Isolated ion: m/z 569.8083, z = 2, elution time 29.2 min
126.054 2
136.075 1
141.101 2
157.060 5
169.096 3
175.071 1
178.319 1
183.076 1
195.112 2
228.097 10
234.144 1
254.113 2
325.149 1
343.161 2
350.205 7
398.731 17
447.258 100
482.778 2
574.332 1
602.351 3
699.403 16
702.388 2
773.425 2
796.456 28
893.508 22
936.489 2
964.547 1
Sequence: SSAPPPPTGLSK, 0.99
Molecular formula: C50H83N13O17 | Matched intensity: 94% | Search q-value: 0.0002
Assigned peaks: int AP-CO (141.101), b(2)-H2O (157.060), int AP (169.096), b(2) (175.071), int PP (195.112), b(3)-H2O (228.097), y(2) (234.144), b(4)-H2O (325.149), b(4) (343.161), y(7)++ (350.205), y(8)++ (398.731), y(9)++ (447.258), y(10)++ (482.778), y(6) (602.351), y(7) (699.403), y(8) (796.456), y(9) (893.508), y(10) (964.547)
Probable co-eluting peptide: TTYAQSAQIR, 2+, precursor 569.80. Ions: y(5) (574.332), y(6) (702.388), y(7) (773.425), y(8) (936.489)

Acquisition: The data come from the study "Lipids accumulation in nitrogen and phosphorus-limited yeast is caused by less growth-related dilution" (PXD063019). The study covers Yarrowia lipolytica and Rhodotorula toruloides. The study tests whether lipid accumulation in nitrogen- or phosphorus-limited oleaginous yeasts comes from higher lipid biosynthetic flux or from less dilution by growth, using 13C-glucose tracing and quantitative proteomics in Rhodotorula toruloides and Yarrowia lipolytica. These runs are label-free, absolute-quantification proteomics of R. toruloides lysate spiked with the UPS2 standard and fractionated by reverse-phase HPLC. Recorded for this sample: strain: IFO0880; material: cells; method: label-free data-dependent acquisition, Orbitrap Fusion Lumos. enzyme=trypsin. The fragments were produced by HCD.